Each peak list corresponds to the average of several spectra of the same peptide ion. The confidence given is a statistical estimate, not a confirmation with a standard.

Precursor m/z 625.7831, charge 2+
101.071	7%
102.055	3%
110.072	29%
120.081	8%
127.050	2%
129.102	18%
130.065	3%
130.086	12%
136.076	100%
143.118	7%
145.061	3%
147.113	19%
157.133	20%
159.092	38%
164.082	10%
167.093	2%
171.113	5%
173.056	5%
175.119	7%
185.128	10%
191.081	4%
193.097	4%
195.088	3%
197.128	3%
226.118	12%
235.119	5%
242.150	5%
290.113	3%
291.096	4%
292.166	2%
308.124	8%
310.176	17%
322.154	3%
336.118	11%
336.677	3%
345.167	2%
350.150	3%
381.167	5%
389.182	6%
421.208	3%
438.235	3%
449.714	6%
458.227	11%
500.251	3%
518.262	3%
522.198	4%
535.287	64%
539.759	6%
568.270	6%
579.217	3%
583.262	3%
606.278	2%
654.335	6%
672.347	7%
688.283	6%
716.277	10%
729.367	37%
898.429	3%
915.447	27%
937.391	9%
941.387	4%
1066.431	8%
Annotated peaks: {"147.113": "y1 +K", "310.176": "y2 +Y", "438.235": "y3 +Q", "535.287": "y4 +P", "672.347": "y5 +H", "336.677": "y5++", "729.367": "y6 +G", "915.447": "y7 +W", "458.227": "y7++", "539.759": "y8++ +Y", "568.270": "y9++ +G", "173.056": "b2 +N(deam)G", "336.118": "b3 +Y", "522.198": "b4 +W", "579.217": "b5 +G", "716.277": "b6 +H", "941.387": "b8 +PQ", "129.102": "y1-H2O", "130.086": "y1-NH3", "292.166": "y2-H2O", "421.208": "y3-NH3", "518.262": "y4-NH3", "449.714": "y7-NH3++", "145.061": "a2", "308.124": "a3", "688.283": "a6", "167.093": "GH-CO internal", "195.088": "GH internal", "226.118": "PQ internal", "235.119": "HP internal", "322.154": "YW-CO internal", "350.150": "YW internal", "381.167": "WGH internal", "389.182": "PQY internal", "101.071": "imm Q", "110.072": "imm H", "136.076": "imm Y", "159.092": "imm W"}
Rank 1: N(deam)GYWGHPQYK
Estimated probability: 0.99
PTMs: deamidation on N1 | Calculated monoisotopic mass: 1249.5516 Da | Backbone bonds with an ion: 9 of 9 | Species: Escherichia coli | Order taken from the database: none

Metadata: The biological material was derived from Escherichia coli. How were the ions fragmented? By HCD.